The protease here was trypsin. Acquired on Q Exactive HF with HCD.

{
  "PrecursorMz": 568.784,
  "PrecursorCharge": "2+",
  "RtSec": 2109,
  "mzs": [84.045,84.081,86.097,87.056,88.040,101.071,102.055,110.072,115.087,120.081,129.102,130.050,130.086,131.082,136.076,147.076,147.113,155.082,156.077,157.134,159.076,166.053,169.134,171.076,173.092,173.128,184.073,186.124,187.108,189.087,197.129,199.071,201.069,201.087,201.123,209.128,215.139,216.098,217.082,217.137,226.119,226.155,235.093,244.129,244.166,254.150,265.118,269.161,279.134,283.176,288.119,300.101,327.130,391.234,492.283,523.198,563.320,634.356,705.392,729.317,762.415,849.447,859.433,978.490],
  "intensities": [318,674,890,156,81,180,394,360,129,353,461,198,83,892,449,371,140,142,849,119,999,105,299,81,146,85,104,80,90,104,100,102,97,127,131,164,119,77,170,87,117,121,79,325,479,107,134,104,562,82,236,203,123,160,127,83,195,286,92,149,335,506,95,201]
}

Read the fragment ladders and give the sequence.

The uncharged mass of the precursor at m/z 568.784 (2+) is 1135.553 Da.

Reading from the C-terminal end, the y series starts at water plus a proton (19.018):
y1 147.113: +128.095 = K
y2 244.166: +97.053 = P
y3 391.234: +147.068 = F
y4 492.283: +101.049 = T
y5 563.320: +71.037 = A
y6 634.356: +71.036 = A
y7 705.392: +71.036 = A
y8 762.415: +57.023 = G
y9 849.447: +87.032 = S
y10 978.490: +129.043 = E
What is left from the last y ion to MH+: 158.07 = a mass that would fit A + S, or G + T

b ions: N-terminus first, starting mass one proton (1.007):
b2 159.076: +158.069 = a mass that would fit A + S, or G + T
b3 288.119: +129.043 = E

What the steps support is (158.069 Da)ESGAAATFPK; they leave the rest open.

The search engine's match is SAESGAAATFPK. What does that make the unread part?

The gap of 158.069 is SA, calculated 158.069.
The whole peptide comes to 1135.551 Da, against 1135.553 measured.

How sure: 0.99
Matched peaks:
  84.045 immonium E-H2O
  84.081 immonium K-NH3
  102.055 immonium E
  120.081 immonium F
  129.102 y1-H2O+
  130.086 y1-NH3+
  131.082 a2+
  147.113 y1+
  159.076 b2+
  216.098 internal SGA
  226.119 internal AAT-H2O
  226.155 y2-H2O+
  244.129 internal AAT
  244.166 y2+
  288.119 b3+
  391.234 y3+
  492.283 y4+
  563.320 y5+
  634.356 y6+
  705.392 y7+
  762.415 y8+
  849.447 y9+
  978.490 y10+